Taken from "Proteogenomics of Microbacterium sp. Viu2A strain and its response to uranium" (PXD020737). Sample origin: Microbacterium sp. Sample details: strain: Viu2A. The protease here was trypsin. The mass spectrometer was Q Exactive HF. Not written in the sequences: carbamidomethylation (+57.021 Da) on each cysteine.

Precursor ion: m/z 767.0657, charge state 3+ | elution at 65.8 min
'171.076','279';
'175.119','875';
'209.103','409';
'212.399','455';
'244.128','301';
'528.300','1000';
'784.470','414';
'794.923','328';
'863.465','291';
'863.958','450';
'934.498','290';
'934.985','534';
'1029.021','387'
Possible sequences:
1. AATSTAAHAFSLDDRGAITPGLR: probable
Modifications: none | Formula: C98H159N31O33 | Calculated mass: 2298.1717 Da | Precursor mass error: +1.6 ppm | Matched intensity: 65% | Cleavages seen: 7 of 22 | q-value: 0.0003 | Neutral mass: 2298.175 Da | Order not fixed by the main ion series: A1-T3, S4-T5, A9-D13, D14-R15, G16-L22
Explained peaks:
y1	175.12
int. AH	209.10
b3	244.13
y10(2+)	528.30
y8	784.47
y15(2+)	794.92
y16(2+)	863.47
y18(2+)	934.50